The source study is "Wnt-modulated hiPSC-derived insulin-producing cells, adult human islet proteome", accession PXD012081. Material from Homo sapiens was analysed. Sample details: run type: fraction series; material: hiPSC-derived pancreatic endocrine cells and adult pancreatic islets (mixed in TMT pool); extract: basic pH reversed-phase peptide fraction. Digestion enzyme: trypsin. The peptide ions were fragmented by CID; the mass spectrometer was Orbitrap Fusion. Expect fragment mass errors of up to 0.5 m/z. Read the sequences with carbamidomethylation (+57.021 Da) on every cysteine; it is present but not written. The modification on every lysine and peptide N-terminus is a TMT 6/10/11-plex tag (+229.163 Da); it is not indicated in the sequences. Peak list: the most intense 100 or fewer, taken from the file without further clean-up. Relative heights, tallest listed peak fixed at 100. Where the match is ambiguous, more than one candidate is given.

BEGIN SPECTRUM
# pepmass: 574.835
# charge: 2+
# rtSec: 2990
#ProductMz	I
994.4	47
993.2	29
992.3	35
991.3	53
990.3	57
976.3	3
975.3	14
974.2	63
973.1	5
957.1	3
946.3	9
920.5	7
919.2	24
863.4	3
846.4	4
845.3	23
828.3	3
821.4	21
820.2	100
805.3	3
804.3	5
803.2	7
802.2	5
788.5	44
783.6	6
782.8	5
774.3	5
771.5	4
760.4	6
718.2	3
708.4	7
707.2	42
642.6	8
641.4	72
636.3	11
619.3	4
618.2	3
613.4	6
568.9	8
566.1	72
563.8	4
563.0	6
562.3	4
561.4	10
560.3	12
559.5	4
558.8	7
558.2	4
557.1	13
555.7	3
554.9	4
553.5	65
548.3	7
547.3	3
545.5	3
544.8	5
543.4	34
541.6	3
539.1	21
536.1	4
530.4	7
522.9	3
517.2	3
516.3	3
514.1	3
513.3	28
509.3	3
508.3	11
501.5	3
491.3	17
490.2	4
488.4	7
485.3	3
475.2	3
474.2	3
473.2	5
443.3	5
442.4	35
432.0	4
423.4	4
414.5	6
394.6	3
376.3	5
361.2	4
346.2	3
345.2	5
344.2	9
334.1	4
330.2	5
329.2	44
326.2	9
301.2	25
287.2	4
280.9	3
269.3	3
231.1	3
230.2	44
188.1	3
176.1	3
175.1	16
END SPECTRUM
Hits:
#1 VLAQFGER, 99%
Mods: only the fixed ones
Calculated monoisotopic mass: 1147.6552 Da
Share of listed intensity explained: 44%
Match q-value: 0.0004
Source protein: Nischarin (NISCH, Q9Y2I1)
Protein's organism: Homo sapiens
Precursor neutral mass: 1147.655 Da
Residues the ladder does not order: none
Assigned peaks: 175.1 -> y1 | 301.2 -> a1 | 329.2 -> b1 | 344.2 -> y3-NH3 | 361.2 -> y3 | 442.4 -> b2 | 443.3 -> b2 isotope | 485.3 -> a3 | 490.2 -> y4-H2O | 491.3 -> y4-NH3 | 508.3 -> y4 | 509.3 -> y4 isotope | 513.3 -> b3 | 566.1 -> p-H2O 2+ | 619.3 -> y5-NH3 | 636.3 -> y5 | 641.4 -> b4 | 642.6 -> b4 isotope | 707.2 -> y6 | 708.4 -> y6 isotope | 771.5 -> b5-NH3 | 788.5 -> b5 | 820.2 -> y7 | 821.4 -> y7 isotope | 845.3 -> b6 | 846.4 -> b6 isotope